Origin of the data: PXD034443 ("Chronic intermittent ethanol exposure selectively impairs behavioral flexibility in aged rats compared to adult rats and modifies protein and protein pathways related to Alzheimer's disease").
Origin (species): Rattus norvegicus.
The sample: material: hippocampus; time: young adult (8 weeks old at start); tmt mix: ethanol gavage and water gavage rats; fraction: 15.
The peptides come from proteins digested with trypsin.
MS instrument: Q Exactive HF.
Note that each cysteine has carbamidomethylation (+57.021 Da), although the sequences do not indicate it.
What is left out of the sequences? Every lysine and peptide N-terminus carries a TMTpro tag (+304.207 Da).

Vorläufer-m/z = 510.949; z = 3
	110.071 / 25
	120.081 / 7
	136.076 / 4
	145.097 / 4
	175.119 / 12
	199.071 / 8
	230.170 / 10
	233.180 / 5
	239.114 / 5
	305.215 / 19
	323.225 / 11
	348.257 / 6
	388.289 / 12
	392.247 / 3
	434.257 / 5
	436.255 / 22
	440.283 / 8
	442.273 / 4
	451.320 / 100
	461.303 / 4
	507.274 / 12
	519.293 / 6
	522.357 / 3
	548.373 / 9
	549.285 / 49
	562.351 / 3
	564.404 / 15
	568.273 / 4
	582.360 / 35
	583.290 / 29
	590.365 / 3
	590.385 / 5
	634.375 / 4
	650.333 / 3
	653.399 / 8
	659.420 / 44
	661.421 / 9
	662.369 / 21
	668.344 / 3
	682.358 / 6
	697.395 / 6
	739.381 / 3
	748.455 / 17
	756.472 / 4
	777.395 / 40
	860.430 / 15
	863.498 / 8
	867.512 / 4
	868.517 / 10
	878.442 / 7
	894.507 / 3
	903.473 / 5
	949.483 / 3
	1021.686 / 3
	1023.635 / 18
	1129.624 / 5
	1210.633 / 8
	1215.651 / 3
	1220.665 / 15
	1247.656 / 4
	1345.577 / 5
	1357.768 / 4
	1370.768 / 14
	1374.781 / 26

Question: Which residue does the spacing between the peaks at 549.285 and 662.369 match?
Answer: Gap of 113.084 observed, consistent with residue mass 113.084 for leucine or isoleucine (L/I).

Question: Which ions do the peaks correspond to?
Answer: 451.320 y1, 549.285 b2, 777.395 b4, 582.360 y2, 662.369 b3, 305.215 cleaved tag, 860.430 b5-H2O, 653.399 y3, 878.442 b5, 434.257 b1, 634.375 a3, 949.483 b6

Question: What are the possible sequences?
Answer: EDIDTAMK
Chance of being right: 0.99

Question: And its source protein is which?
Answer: Hydroxyacyl-coenzyme A dehydrogenase, mitochondrial (Hadh, Q9WVK7), residues 242 to 249 (not unique: other genes encoding it, 1).

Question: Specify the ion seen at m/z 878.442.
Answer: m/z 878.442 is labelled b5, which refers to the first 5 residues (EDIDT), charge 1+.